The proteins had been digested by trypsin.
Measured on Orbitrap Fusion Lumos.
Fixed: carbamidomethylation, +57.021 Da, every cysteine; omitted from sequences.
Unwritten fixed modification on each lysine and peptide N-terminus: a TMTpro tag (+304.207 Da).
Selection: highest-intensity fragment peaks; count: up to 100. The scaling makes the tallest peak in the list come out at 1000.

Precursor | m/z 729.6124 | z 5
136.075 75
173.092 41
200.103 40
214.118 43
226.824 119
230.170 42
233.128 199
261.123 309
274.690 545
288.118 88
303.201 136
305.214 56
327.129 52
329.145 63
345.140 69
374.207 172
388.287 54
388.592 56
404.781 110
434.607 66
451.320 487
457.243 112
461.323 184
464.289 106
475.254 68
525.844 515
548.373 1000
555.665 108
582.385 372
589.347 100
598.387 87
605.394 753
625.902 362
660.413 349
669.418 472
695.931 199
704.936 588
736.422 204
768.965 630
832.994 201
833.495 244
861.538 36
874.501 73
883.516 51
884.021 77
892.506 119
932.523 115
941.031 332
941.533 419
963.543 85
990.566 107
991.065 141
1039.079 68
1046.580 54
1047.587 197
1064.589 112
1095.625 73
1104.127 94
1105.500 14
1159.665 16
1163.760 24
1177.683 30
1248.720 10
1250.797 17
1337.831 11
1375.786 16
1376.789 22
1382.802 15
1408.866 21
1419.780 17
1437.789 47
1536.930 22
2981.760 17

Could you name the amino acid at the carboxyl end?
K = lysine.

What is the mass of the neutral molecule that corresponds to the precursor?
In daltons, 3643.026, from (m/z − 1.00728) × 5.

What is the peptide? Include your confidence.
  AKIELSSAQQTDVNLPYITADATGPK	99%

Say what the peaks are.
548.373 [y2] | 605.394 [y3] | 768.965 [b9²⁺] | 704.936 [b8²⁺] | 274.690 [y2²⁺] | 525.844 [b4²⁺] | 451.320 [y1] | 669.418 [b7²⁺] | 941.533 [b12²⁺ 13C] | 582.385 [b5²⁺] | 625.902 [b6²⁺] | 660.413 [b7-H2O²⁺] | 941.031 [b12²⁺] | 261.123 [int. PY] | 833.495 [b10²⁺ 13C] | 832.994 [b10²⁺] | 233.128 [int. PY-CO] | 695.931 [b8-H2O²⁺] | 1047.587 [b14²⁺] | 461.323 [b3²⁺] | 374.207 [int. LPY] | 991.065 [b13²⁺ 13C] | 303.201 [y3²⁺] | 892.506 [y6] | 932.523 [b12-NH3²⁺] | 1064.589 [y8] | 404.781 [b2²⁺] | 990.566 [b13²⁺] | 589.347 [y9²⁺] | 1104.127 [b15²⁺] | 288.118 [int. TAD] | 963.543 [y7] | 884.021 [b11²⁺ 13C] | 136.075 [Imm-Y] | 874.501 [y6-H2O] | 1095.625 [b15-NH3²⁺] | 345.140 [int. QTD] | 475.254 [int. PYIT] | 1039.079 [b14-NH3²⁺] | 329.145 [int. DVN] | 305.214 [intact tag] | 1046.580 [y8-H2O] | 327.129 [int. QTD-H2O] | 883.516 [b11²⁺] | 1437.789 [y11] | 214.118 [int. VN] | 173.092 [int. TA] | 200.103 [int. AQ] | 1177.683 [y9] | 1163.760 [b5] | 1536.930 [b9] | 1408.866 [b8] | 1250.797 [b6] | 1419.780 [y11-H2O] | 1159.665 [y9-H2O] | 1337.831 [b7]

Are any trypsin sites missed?
1 (after K2).

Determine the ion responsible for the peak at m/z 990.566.
The ion b13²⁺ gives the peak at m/z 990.566; it corresponds to the first 13 residues (AKIELSSAQQTDV), charge 2+.